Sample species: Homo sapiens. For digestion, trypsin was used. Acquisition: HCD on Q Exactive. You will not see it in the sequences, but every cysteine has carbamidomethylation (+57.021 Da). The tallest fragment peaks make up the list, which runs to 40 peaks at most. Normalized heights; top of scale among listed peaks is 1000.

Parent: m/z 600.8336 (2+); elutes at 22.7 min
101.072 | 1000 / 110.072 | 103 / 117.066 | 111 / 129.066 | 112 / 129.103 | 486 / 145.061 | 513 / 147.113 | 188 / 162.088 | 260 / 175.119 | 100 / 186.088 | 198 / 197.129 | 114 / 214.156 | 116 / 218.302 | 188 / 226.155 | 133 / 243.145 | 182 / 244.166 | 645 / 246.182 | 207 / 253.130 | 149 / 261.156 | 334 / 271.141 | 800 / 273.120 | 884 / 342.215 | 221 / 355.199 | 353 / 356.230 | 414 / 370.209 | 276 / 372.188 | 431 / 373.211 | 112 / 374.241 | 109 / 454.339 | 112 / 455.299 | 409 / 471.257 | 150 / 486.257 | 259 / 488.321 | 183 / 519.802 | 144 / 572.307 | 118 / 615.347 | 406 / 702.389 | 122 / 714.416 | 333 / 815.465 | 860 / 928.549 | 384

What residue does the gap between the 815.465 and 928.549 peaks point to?
The distance between the peaks is 113.084, which fits the residue mass of leucine or isoleucine (L/I), 113.084.

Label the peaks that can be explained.
147.11: y1 | 244.17: y2 | 373.21: y3 | 615.35: y4 | 714.42: y5 | 815.47: y6 | 928.55: y7 | 145.06: b2 | 273.12: b3 | 129.10: y1-H2O | 226.16: y2-H2O | 355.20: y3-H2O | 519.80: y8-H2O^2 | 117.07: a2 | 186.09: internal-GQ | 342.22: internal-VK(+114.04) | 372.19: internal-K(+114.04)E | 471.26: internal-VK(+114.04)E | 572.31: internal-TVK(+114.04)E | 101.07: imm(Q)

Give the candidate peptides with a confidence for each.
* SGQLTVK(+114.04)EPK (firm)

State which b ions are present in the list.
b2 and b3.

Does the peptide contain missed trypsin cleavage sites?
None.

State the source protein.
Protocadherin-23 (DCHS2, Q6V1P9), residues 2192 to 2201.